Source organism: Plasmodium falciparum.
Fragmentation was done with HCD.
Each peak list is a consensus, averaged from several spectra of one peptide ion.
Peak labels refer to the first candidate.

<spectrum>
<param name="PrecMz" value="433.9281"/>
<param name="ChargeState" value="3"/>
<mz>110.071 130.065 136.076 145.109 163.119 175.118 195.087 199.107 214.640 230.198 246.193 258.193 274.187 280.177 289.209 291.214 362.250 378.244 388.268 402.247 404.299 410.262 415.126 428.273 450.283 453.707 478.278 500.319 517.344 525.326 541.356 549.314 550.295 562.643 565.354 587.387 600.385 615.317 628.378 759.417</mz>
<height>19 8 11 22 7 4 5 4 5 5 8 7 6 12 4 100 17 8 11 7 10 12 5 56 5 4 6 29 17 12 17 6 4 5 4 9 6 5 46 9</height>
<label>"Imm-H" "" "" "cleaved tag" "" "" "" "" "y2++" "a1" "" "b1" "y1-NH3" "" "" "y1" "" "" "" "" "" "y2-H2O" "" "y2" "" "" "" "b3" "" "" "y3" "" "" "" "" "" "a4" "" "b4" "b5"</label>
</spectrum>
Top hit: (itraq4)-LIEQMLHK(itraq4) - confident
Chemical formula: C53[13C]6H102N14[15N]2O14S
Monoisotopic mass: 1298.7624 Da
Share of listed intensity explained: 63%
Bonds covered: 6 of 7